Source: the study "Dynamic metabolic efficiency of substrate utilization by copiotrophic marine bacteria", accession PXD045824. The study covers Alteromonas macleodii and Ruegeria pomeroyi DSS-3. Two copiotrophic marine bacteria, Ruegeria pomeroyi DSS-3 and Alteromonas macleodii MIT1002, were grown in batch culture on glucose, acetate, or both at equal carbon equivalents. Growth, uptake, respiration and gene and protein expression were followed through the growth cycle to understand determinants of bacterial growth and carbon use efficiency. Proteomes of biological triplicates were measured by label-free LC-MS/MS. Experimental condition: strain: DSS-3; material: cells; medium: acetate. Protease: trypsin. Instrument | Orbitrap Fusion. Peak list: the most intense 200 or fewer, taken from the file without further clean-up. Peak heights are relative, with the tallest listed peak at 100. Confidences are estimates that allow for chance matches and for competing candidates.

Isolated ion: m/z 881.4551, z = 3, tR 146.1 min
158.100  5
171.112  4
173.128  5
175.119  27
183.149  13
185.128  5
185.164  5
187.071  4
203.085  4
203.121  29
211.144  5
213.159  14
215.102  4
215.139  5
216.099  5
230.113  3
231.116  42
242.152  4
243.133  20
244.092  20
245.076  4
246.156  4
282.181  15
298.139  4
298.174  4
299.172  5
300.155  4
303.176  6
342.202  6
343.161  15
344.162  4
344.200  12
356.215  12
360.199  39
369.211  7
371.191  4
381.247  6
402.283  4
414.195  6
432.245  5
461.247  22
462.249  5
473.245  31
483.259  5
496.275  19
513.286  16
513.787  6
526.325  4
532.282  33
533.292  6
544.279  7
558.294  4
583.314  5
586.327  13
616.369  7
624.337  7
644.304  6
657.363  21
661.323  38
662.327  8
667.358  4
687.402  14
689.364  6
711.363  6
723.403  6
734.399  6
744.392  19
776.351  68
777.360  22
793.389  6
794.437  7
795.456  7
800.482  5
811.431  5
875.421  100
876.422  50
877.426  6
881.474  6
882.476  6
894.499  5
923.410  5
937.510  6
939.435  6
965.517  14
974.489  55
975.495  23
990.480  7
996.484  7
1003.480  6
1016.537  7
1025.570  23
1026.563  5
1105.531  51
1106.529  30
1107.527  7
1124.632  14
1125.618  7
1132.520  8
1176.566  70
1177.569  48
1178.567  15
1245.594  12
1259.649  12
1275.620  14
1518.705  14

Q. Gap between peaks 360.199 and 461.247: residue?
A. Taking the difference yields 101.048, in agreement with threonine (T), residue mass 101.048.

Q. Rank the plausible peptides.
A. MVLELASPLAVDQVAMVVDEATGGAR [0.99]

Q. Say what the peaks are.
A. 171.112 = int. AV; 175.119 = y(1); 183.149 = int. PL-CO; 185.128 = int. LA; 185.164 = int. VL-CO; 203.085 = int. AM; 203.121 = a(2); 211.144 = int. PL; 213.159 = int. VL; 215.102 = int. VD; 215.139 = int. LE-CO; 216.099 = int. TGG; 230.113 = int. ATG; 231.116 = b(2); 243.133 = int. LE; 244.092 = int. DQ; 245.076 = int. DE; 246.156 = y(2); 282.181 = int. PLA; 298.174 = int. SPL; 299.172 = int. QVA; 303.176 = y(3); 342.202 = int. VLE; 343.161 = int. VDQ; 344.162 = int. VDQ 13C; 344.200 = b(3); 356.215 = int. LEL; 360.199 = y(4); 369.211 = int. LASP; 381.247 = int. PLAV; 414.195 = int. AVDQ; 461.247 = y(5); 462.249 = y(5) 13C; 473.245 = b(4); 496.275 = int. PLAVD; 532.282 = y(6); 586.327 = b(5); 624.337 = int. PLAVDQ; 644.304 = y(7)-NH3; 657.363 = b(6); 661.323 = y(7); 662.327 = y(7) 13C; 744.392 = b(7); 776.351 = y(8); 777.360 = y(8) 13C; 875.421 = y(9); 876.422 = y(9) 13C; 877.426 = y(9) 13C2; 974.489 = y(10); 975.495 = y(10) 13C; 1025.570 = b(10); 1105.531 = y(11); 1106.529 = y(11) 13C; 1107.527 = y(11) 13C2; 1124.632 = b(11); 1176.566 = y(12); 1177.569 = y(12) 13C; 1178.567 = y(12) 13C2; 1275.620 = y(13); 1518.705 = y(15)
Another precursor seems to contribute: LNRPDALNALNTQLLGELC(cam)TALEEADGNDKVR (4+, m/z 881.70): 402.283 = y(3); 965.517 = b(9); 1003.480 = y(9); 1132.520 = y(10)